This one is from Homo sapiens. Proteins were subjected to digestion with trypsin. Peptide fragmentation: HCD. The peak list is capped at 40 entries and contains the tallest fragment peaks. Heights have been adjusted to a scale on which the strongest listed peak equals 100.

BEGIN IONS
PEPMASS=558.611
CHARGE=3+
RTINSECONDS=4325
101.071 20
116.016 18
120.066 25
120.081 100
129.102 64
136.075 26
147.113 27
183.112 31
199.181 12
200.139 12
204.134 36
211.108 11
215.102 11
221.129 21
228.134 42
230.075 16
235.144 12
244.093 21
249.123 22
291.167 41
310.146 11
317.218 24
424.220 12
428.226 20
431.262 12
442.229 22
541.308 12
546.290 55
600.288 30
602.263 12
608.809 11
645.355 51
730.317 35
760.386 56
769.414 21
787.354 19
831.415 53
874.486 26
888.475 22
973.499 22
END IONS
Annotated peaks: 101.07 a1+; 129.10 y1-H2O+; 147.11 y1+; 200.14 a2+; 204.13 y2+; 211.11 b2-NH3+; 215.10 int VD; 228.13 b2+; 230.08 int N[Deamidated]N; 317.22 y3+; 424.22 b4-H2O+; 431.26 y4+; 442.23 b4+; 546.29 y5+; 602.26 b5+; 645.36 y6+; 730.32 b6+; 760.39 y7+; 831.42 y8+
Shortlist: {"QVVDC[Carbamidomethyl]QLADVN[Deamidated]NIGK": 0.95}
Formula: C69H116N20O26S
Cleavages seen: 12 of 14
From protein: Cytosol aminopeptidase (LAP3, P28838)
Location: 441-455
Precursor neutral mass: 1672.811 Da
Residues whose order the peaks leave open: Q1-V2, V3-D4